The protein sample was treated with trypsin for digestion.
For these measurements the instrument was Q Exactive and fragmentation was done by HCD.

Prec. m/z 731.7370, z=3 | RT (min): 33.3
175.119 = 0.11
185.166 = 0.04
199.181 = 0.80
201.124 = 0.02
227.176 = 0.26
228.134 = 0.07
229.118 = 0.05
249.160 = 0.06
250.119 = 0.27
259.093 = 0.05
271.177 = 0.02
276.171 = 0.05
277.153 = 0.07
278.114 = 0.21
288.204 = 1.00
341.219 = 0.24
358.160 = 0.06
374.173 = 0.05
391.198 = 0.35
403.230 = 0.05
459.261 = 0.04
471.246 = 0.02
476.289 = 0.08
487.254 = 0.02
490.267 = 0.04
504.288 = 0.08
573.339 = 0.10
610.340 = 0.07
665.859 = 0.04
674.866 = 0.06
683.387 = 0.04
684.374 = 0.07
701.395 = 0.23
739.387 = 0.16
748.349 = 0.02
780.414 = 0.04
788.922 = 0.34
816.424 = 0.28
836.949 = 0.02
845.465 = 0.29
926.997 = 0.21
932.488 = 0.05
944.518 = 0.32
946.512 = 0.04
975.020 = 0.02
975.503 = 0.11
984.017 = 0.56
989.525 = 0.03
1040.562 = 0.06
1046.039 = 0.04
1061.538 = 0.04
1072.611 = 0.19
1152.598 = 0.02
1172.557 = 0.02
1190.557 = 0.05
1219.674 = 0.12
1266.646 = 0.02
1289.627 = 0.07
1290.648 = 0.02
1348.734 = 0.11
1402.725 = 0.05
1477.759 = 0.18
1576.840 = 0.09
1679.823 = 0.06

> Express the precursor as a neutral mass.
2192.189 Da; that is (m/z − 1.00728) times 3.

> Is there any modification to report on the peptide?
No, none.

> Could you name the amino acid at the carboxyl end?
Arginine, symbol R.

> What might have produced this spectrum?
{"LINYLVEEFKKDQGIDLR": 0.99}

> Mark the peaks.
175.12 [y1], 199.18 [a2], 201.12 [internal VE-CO], 227.18 [b2], 228.13 [internal IN], 229.12 [internal VE], 249.16 [internal YL-CO], 250.12 [internal NY-CO], 259.09 [internal EE], 271.18 [y2-NH3], 276.17 [internal FK], 277.15 [internal YL], 278.11 [internal NY], 288.20 [y2], 341.22 [b3], 358.16 [internal VEE], 391.20 [internal INY], 403.23 [y3], 471.25 [internal LVEE], 476.29 [a4], 487.25 [b4-NH3], 490.27 [internal NYLV], 504.29 [b4], 573.34 [y5], 610.34 [y10^2], 665.86 [y11-H2O^2], 674.87 [y11^2], 683.39 [y6-H2O], 684.37 [y6-NH3], 701.40 [y6], 739.39 [y12^2], 780.41 [y13-NH3^2], 788.92 [y13^2], 816.42 [y7], 836.95 [y14-NH3^2], 927.00 [y15^2], 944.52 [y8], 975.02 [y16-H2O^2], 975.50 [y16-NH3^2], 984.02 [y16^2], 1040.56 [y17^2], 1072.61 [y9], 1219.67 [y10], 1348.73 [y11], 1477.76 [y12], 1576.84 [y13]

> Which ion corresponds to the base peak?
Ion: y2. m/z: 288.204. Corresponds to the last 2 residues (LR), charge 1+.

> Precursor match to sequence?
Calculated m/z 731.7353 implies an error of +2.3 ppm.

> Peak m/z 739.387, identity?
That's y12^2 at m/z 739.387, in other words the last 12 residues (EEFKKDQGIDLR), charge 2+.